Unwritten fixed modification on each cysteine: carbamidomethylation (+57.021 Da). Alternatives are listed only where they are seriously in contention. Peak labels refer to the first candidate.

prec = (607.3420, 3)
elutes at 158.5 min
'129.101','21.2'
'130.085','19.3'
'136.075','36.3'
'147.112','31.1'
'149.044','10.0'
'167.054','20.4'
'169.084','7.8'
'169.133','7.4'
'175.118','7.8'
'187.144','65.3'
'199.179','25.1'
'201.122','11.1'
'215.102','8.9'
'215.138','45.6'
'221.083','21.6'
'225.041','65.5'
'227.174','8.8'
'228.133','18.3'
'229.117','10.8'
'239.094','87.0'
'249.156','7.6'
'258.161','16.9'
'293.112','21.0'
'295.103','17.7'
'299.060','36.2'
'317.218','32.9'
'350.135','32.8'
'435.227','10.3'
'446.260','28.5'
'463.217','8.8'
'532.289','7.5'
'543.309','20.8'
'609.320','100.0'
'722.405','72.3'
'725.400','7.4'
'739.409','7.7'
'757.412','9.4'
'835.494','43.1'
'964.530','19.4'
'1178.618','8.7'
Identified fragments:
| m/z | ion |
|---|---|
| 147.112 | y1 +K |
| 317.218 | y3 +GI |
| 446.260 | y4 +E |
| 609.320 | y5 +Y |
| 722.405 | y6 +I |
| 835.494 | y7 +L |
| 964.530 | y8 +E |
| 1178.618 | y10 +DV |
| 215.138 | b2 +TL |
| 543.309 | b5 +LNT |
| 757.412 | b7 +VD |
| 129.101 | y1-H2O |
| 130.085 | y1-NH3 |
| 187.144 | a2 |
| 199.179 | internal-LL-CO |
| 201.122 | internal-TV |
| 215.102 | internal-VD |
| 227.174 | internal-LL |
| 228.133 | internal-LN |
| 229.117 | internal-VE |
| 293.112 | internal-YE |
| 350.135 | internal-YEG |
| 463.217 | internal-IYEG |
| 136.075 | imm. Y |
Putative peptide: TLLNTVDVELIYEGIK
Match confidence: 99%
Monoisotopic mass: 1818.9979 Da | Precursor error: +3.5 ppm | Specificity: one end was not made by the enzyme

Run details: Organism: Mus musculus. Protease for the digest: trypsin. Which instrument and fragmentation? Q Exactive and HCD.